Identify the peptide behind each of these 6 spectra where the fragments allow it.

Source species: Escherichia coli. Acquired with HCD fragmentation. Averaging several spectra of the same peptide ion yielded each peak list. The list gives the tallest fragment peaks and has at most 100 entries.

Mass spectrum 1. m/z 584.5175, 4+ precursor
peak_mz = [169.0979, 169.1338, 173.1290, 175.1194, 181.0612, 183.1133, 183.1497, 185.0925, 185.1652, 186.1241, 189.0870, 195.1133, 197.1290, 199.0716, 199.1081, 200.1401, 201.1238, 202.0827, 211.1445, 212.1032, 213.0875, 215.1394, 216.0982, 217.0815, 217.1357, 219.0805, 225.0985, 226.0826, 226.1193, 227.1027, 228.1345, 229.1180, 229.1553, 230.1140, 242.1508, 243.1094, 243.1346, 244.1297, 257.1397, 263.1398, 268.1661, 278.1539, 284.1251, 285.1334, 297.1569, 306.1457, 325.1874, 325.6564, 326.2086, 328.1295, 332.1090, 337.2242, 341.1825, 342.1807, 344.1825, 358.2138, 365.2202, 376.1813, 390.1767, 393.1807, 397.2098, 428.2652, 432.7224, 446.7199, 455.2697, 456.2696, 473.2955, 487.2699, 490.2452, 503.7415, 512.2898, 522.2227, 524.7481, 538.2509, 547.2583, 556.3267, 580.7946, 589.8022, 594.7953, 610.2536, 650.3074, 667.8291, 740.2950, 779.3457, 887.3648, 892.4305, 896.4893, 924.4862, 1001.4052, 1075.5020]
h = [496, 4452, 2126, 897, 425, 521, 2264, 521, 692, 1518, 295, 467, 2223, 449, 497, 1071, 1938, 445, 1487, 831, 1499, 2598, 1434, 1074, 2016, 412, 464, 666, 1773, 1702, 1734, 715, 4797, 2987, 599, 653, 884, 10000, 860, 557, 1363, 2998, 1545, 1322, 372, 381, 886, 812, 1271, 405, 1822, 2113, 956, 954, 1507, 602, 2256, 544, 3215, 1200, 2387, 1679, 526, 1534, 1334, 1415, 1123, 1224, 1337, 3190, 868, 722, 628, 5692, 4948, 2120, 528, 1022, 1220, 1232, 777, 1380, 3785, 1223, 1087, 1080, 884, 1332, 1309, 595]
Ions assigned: b(9)-H2O^2 = 538.2509, b(9)^2 = 547.2583, y(6) = 740.2950, b(6)^2 = 390.1767, b(8)^2 = 503.7415, y(2) = 278.1539, int. SED = 332.1090, b(7)^2 = 446.7199, b(11)^2 = 667.8291, b(2) = 285.1334, y(8) = 1001.4052, b(6) = 779.3457, b(10)-H2O^2 = 594.7953, y(3) = 393.1807, y(7) = 887.3648, b(7) = 892.4305, a(2) = 257.1397, b(5)^2 = 325.6564, b(5) = 650.3074, y(4) = 522.2227, b(9)-H2O = 1075.5020, int. FID = 376.1813
Peptide matches:
  HFIDHEINSIQNFMSEDMK: very high

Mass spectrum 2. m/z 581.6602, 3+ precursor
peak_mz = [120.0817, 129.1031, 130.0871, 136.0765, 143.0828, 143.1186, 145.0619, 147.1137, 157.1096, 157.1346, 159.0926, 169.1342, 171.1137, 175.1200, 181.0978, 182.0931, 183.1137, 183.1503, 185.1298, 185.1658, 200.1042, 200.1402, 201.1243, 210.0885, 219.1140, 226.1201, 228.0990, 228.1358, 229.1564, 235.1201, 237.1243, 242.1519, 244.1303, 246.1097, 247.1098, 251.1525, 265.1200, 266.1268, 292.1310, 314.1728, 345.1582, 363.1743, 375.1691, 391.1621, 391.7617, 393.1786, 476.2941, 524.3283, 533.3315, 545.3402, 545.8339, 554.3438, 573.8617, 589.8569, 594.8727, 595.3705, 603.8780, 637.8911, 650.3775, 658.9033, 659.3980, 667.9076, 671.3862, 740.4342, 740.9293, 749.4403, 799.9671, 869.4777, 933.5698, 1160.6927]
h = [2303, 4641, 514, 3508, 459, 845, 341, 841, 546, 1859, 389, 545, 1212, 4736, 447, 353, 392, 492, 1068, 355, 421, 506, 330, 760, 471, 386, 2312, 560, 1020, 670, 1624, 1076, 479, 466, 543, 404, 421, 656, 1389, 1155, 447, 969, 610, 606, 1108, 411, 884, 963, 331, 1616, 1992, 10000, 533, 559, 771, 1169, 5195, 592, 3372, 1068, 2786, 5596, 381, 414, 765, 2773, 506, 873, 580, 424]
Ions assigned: y(9)^2 = 554.3438, y(11)^2 = 667.9076, y(10)^2 = 603.8780, y(1) = 175.1200, imm(Y) = 136.0765, y(11)-NH3^2 = 659.3980, y(12)^2 = 749.4403, b(3)-H2O = 228.0990, y(9)-NH3^2 = 545.8339, int. TY-CO = 237.1243, y(9)-H2O^2 = 545.3402, int. YQ = 292.1310, y(10)-NH3^2 = 595.3705, y(6)^2 = 391.7617, y(11)-H2O^2 = 658.9033, y(10)-H2O^2 = 594.8727, y(12)-NH3^2 = 740.9293, int. TYQ-H2O = 375.1691, b(4)-H2O = 391.1621, int. QV = 228.1358, y(1)-H2O = 157.1096, int. TY-H2O = 247.1098, int. QV-CO = 200.1402, y(13)^2 = 799.9671, b(3) = 246.1097, int. TY = 265.1200, y(12)-H2O^2 = 740.4342, int. TYQ = 393.1786, b(2) = 145.0619
Peptide matches:
  GSTYQVPVEVRPVRR: very high

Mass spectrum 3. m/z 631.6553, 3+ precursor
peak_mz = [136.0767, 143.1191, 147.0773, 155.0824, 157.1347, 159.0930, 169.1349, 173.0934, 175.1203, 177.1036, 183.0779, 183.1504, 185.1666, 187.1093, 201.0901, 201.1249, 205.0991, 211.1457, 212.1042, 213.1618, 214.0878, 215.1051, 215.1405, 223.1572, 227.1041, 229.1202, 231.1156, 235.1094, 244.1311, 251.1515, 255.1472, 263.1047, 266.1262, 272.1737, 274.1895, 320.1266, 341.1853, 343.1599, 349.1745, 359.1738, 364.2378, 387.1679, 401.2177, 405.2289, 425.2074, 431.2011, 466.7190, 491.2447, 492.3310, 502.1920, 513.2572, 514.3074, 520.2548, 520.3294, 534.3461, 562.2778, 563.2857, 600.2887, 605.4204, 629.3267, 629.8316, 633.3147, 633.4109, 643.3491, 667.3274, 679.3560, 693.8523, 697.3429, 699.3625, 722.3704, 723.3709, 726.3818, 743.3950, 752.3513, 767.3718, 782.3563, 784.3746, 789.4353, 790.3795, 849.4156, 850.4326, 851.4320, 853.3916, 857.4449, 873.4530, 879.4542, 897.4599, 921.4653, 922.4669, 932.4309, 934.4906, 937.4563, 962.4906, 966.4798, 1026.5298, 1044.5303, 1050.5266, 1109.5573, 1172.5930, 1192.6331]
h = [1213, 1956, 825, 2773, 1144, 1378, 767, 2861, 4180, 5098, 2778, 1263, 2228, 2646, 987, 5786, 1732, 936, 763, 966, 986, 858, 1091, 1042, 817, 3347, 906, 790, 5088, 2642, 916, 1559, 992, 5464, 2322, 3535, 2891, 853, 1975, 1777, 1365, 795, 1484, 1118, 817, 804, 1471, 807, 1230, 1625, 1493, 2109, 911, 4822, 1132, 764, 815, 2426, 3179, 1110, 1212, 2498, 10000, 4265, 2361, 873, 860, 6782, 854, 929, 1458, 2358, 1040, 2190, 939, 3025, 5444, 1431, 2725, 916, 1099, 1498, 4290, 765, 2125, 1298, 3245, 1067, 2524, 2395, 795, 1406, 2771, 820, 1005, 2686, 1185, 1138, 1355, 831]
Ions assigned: y(6) = 697.3429, y(7) = 784.3746, y(1) = 175.1203, y(8) = 897.4599, y(9) = 1044.5303, y(5) = 600.2887, y(6)^2 = 349.1745, y(3)-NH3^2 = 205.0991, y(4) = 513.2572, int. LLH = 364.2378, y(10) = 1172.5930, y(8)-H2O = 879.4542, imm(Y) = 136.0767
Peptide matches:
  HGYLLHQFLSPSSNHR: very high

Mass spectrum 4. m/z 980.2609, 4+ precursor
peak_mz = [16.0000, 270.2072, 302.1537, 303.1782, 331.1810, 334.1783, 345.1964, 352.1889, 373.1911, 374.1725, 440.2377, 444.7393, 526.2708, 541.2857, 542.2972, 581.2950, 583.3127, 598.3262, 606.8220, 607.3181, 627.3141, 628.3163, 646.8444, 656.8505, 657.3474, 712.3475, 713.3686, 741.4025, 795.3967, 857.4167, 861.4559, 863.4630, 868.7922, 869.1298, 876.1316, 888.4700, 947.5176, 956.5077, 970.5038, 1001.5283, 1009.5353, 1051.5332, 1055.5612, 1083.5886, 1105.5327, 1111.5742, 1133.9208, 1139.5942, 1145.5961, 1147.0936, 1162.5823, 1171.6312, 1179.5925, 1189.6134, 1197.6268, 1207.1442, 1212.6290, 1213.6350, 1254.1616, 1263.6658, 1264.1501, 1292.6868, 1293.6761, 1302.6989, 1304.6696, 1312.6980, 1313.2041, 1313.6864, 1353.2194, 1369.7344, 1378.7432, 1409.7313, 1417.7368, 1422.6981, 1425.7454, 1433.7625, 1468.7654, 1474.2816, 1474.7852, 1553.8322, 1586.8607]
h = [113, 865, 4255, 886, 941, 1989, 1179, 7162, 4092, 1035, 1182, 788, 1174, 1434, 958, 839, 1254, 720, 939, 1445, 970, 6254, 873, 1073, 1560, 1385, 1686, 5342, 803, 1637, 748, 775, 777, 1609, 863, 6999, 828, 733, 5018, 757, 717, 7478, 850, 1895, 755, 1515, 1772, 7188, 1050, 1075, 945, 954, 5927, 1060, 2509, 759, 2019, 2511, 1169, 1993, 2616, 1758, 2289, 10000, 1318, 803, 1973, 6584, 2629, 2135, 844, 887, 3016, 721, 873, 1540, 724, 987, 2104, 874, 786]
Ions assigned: y(9) = 1051.5332, y(8) = 888.4700, b(13) = 1313.6864, y(6) = 628.3163, y(10) = 1179.5925, y(7) = 741.4025, b(10) = 970.5038, b(3) = 302.1537, b(4) = 373.1911, b(24)^2 = 1264.1501, b(12) M+1 = 1213.6350, y(11) M+1 = 1293.6761, y(26)^2 = 1474.7852, b(12) = 1212.6290, b(11) = 1083.5886, y(11) = 1292.6868, b(7) = 713.3686, b(9) = 857.4167, y(23)^3 = 869.1298, b(13)^2 = 657.3474, y(5) = 541.2857, b(25)-H2O^2 = 1304.6696, int. PDGSII = 583.3127, y(4) = 440.2377, a(4) = 345.1964, y(9)^2 = 526.2708, y(21)-NH3^2 = 1189.6134, b(11)^2 = 542.2972, int. MAK = 331.1810, b(12)^2 = 606.8220, y(25)-NH3^2 = 1409.7313, y(3) = 303.1782, b(27)-NH3^2 = 1425.7454, y(11)^2 = 646.8444, b(25)^3 = 876.1316, y(8)^2 = 444.7393, b(27)^3 = 956.5077
Peptide matches:
  GLMAKPDGSIIETPITAN[Deamidated]FREGLNVLQYFISTHGAR: low
  GLMAKPDGSIIETPITANFREGLN[Deamidated]VLQYFISTHGAR: low
Same sequence; the site is what is uncertain.

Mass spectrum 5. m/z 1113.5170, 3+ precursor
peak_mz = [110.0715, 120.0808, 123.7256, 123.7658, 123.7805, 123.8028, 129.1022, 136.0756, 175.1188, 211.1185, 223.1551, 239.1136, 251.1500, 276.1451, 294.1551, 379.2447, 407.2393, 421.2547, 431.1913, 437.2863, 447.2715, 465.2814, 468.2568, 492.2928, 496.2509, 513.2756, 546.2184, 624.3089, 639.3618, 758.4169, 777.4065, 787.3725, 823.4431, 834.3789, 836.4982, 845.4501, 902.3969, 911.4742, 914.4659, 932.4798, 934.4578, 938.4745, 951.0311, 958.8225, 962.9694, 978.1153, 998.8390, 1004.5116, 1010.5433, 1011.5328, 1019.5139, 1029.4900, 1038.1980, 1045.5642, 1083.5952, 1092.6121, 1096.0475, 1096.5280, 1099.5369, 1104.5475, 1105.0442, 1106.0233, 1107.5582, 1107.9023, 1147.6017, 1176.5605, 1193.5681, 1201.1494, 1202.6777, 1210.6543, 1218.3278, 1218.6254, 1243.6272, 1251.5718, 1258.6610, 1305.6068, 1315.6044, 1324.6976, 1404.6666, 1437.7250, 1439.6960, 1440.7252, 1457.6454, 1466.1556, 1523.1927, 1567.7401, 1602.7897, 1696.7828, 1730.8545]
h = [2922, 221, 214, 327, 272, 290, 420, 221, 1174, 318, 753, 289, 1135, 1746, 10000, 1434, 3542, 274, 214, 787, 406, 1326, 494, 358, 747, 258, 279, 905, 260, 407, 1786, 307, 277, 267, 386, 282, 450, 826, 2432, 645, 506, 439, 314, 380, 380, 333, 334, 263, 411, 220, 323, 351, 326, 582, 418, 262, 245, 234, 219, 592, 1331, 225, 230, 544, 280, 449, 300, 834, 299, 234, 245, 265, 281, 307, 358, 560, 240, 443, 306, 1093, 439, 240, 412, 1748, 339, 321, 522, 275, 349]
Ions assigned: b(3) = 294.1551, b(4) = 407.2393, imm(H) = 110.0715, y(7) = 914.4659, y(6) = 777.4065, b(3)-H2O = 276.1451, a(4) = 379.2447, y(1) = 175.1188, int. HL = 251.1500, int. HL-CO = 223.1551, y(10) = 1305.6068, y(9) = 1176.5605, a(2) = 129.1022, y(23)-H2O^2 = 1457.6454, int. VHLP = 447.2715, y(8) = 1029.4900, y(24)^2 = 1523.1927, y(12) = 1567.7401, y(19)^2 = 1251.5718, y(11) = 1404.6666, int. PAFDD = 546.2184, y(13) = 1696.7828, y(3) = 421.2547, imm(Y) = 136.0756, imm(F) = 120.0808, int. PAFD = 431.1913
Peptide matches:
  GVHLPAFDDFWNN[Deamidated]KEYVEFDHPQMFVR: low
  GVHLPAFDDFWN[Deamidated]NKEYVEFDHPQMFVR: low
Same sequence; the site is what is uncertain.

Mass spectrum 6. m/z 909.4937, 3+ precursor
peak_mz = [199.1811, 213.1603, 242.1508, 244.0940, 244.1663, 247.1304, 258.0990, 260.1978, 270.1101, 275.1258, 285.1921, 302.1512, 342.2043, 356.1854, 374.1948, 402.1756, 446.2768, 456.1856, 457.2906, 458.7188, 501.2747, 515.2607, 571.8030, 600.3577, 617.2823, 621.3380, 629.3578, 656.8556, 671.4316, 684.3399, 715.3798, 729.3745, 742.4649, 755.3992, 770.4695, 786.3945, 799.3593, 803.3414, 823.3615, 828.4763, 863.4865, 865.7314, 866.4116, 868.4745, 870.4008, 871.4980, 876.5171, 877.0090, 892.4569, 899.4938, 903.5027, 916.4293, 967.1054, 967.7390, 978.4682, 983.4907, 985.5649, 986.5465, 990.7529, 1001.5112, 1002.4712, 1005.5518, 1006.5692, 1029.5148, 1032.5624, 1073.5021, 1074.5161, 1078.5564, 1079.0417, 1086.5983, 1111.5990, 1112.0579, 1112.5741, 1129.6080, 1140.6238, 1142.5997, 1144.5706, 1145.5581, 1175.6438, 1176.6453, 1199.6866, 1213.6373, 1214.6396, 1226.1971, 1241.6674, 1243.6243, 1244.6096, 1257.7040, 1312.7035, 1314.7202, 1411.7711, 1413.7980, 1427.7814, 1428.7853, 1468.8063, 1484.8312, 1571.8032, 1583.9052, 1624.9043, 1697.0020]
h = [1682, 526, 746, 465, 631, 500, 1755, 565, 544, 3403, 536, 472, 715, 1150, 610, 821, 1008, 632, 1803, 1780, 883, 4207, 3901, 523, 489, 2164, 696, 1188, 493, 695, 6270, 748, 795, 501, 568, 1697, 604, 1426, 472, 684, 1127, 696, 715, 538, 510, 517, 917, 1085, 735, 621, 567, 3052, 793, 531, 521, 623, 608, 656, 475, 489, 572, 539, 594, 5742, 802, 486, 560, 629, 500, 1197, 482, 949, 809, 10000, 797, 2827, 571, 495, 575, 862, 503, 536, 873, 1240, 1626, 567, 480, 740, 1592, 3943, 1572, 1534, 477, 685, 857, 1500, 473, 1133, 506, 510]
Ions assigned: y(10) = 1129.6080, y(6) = 715.3798, y(12) = 1314.7202, b(2) = 275.1258, y(13) = 1413.7980, y(14) = 1484.8312, b(3)-H2O = 356.1854, y(15) = 1583.9052, y(3) = 446.2768, y(10)-NH3 = 1112.5741, y(9) = 1032.5624, y(11) = 1257.7040, int. DLL = 342.2043, y(11)^2 = 629.3578, y(7) = 828.4763, int. PGDW = 456.1856, b(3) = 374.1948, b(19)^2 = 1006.5692, parent-H2O^3 = 903.5027, y(2) = 260.1978, int. PGD = 270.1101, int. VGK = 285.1921, y(16) = 1697.0020, a(2) = 247.1304, y(10)-H2O = 1111.5990, int. PGF = 302.1512
Peptide matches:
  HHVEN[Deamidated]ADLLIVAVGKPGFIPGDWIK: very high